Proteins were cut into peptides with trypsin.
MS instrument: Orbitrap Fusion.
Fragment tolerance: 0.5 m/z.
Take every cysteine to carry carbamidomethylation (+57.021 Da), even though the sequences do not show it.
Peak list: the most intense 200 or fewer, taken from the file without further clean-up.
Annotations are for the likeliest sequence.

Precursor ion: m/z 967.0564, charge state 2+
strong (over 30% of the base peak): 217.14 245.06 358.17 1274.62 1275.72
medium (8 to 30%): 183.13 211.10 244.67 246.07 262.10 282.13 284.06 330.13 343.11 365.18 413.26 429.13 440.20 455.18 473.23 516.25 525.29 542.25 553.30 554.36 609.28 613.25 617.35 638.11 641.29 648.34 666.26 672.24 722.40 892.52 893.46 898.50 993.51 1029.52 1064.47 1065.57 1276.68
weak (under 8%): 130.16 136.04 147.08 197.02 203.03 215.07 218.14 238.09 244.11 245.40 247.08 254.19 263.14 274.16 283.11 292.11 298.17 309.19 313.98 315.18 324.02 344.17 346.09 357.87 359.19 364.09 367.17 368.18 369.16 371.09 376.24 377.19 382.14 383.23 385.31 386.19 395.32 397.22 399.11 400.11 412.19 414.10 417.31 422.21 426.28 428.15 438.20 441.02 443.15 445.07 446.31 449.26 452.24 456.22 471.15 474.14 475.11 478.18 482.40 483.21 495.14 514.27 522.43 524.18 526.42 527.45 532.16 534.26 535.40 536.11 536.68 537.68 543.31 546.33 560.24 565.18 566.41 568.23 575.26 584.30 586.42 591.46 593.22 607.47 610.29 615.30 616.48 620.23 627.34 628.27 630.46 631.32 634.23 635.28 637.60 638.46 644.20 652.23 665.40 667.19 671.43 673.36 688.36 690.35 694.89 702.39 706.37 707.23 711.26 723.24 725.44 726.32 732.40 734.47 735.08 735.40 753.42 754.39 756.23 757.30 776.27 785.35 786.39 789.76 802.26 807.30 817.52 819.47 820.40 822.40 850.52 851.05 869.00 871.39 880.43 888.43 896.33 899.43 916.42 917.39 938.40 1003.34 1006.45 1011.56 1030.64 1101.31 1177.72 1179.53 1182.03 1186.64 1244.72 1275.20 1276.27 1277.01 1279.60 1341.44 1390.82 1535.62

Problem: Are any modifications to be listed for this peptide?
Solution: No.

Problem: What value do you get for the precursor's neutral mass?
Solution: 1932.098 Da, i.e. (m/z − 1.00728) × 2.

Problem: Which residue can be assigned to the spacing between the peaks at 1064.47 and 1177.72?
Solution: Observed 113.25, residue mass 113.08, matched to leucine or isoleucine (L/I).

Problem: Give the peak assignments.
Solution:
y1 147.08
y2 246.07
y3 359.19
y5 609.28
y6 722.40
y8 892.52
y9 993.51
y10 1064.47
y11 1177.72
y12 1274.62
y12²⁺ 638.11
b2 203.03
b4 399.11
b7 756.23
b3-H2O 284.06
b6-H2O 641.29
a3 274.16
a4 371.09
imm. Y 136.04
y5 13C 610.29
y6 13C 723.24
y8 13C 893.46

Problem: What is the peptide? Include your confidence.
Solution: DSVPFLPIATGIISYIVK [very strong, 98%]